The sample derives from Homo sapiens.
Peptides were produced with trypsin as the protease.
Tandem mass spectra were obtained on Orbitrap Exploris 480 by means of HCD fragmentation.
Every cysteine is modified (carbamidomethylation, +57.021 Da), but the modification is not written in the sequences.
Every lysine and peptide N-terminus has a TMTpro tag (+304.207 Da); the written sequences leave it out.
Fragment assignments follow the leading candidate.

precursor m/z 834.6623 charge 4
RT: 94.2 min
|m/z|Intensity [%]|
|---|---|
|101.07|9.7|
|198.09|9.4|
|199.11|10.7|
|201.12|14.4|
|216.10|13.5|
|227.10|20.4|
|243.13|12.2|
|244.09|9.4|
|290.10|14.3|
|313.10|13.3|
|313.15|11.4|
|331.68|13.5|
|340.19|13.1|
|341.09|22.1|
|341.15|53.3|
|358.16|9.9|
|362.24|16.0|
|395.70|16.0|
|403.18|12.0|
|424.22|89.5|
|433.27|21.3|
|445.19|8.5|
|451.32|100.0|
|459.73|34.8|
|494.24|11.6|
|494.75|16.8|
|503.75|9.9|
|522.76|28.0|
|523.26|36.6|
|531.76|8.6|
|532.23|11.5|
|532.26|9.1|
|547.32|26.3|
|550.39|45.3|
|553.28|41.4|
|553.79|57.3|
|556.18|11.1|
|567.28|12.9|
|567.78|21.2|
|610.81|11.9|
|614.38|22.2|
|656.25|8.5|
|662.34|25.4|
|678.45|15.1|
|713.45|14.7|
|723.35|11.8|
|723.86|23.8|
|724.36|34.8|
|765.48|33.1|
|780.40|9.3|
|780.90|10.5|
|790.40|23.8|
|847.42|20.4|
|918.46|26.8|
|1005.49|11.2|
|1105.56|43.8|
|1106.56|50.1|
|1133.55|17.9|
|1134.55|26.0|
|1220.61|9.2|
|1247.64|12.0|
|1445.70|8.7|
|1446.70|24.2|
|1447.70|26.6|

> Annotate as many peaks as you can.
y1 (451.32); int. PEN (341.15); y6 isotope (1106.56); y2 (550.39); y6 (1105.56); y6²⁺ (553.28); y4 (765.48); b7 (918.46); b3 (547.32); b4 (662.34); b5 (790.40); b2 (433.27); b6 (847.42); b10 (1133.55); b1 (362.24); y3 (678.45); int. SSD (290.10); int. GAS (216.10); int. ELP (340.19); int. LSSD (403.18); y9²⁺ (723.35); b8 (1005.49); int. PY[+79.9663]SQ (556.18); int. DLE (358.16); immonium Q (101.07); int. GAS-H2O (198.09); y9 (1445.70); int. SDLE (445.19)

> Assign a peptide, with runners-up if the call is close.
GANDQGASGALSSDLELPENPY[+79.9663]SQVK
Estimated confidence: 99%

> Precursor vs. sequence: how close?
The calculated value is m/z 834.6627, and the resulting error is -0.4 ppm.

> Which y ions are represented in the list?
y1, y2, y3, y4, y6 and y9.

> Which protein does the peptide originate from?
Cingulin (CGN, Q9P2M7), residues 84 to 109.